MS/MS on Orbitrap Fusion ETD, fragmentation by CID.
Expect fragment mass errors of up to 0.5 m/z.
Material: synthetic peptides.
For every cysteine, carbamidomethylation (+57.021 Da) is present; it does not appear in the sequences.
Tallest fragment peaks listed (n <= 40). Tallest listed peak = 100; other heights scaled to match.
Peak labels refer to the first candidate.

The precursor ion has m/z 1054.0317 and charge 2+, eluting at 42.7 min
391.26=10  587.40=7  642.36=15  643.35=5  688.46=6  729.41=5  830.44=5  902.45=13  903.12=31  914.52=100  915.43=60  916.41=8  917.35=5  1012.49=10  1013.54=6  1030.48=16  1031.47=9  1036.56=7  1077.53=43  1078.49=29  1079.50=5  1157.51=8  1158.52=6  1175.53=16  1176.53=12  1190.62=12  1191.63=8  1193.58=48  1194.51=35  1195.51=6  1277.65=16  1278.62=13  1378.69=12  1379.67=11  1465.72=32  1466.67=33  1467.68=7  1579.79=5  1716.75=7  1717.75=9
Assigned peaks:
y(3)+ 391.26
y(5)+ 587.40
y(6)+ 688.46
y(8)+ 914.52
y(9)+ 1077.53
y(10)+ 1190.62
y(11)+ 1277.65
y(12)+ 1378.69
y(13)+ 1465.72
y(16)++ 902.45
b(6)+ 642.36
b(7)+ 729.41
b(8)+ 830.44
b(9)+ 917.35
b(10)+ 1030.48
b(11)+ 1193.58
b(16)+ 1716.75
b(10)-H2O+ 1012.49
b(11)-H2O+ 1175.53
b(6)+ M+1 643.35
y(8)+ M+1 915.43
b(10)+ M+1 1031.47
y(9)+ M+1 1078.49
y(10)+ M+1 1191.63
b(11)+ M+1 1194.51
y(11)+ M+1 1278.62
y(12)+ M+1 1379.67
y(13)+ M+1 1466.67
Peptide call: TSDPQISTSLYPETPVPFK
Confidence in the match: near certain, 99%
Could also be: none found
Modifications: none
Molecular formula: C96H147N21O32
Mass error: -1.5 ppm
Share of listed intensity explained: 84%
Bonds covered: 10 of 18
Observed mass: 2106.049 Da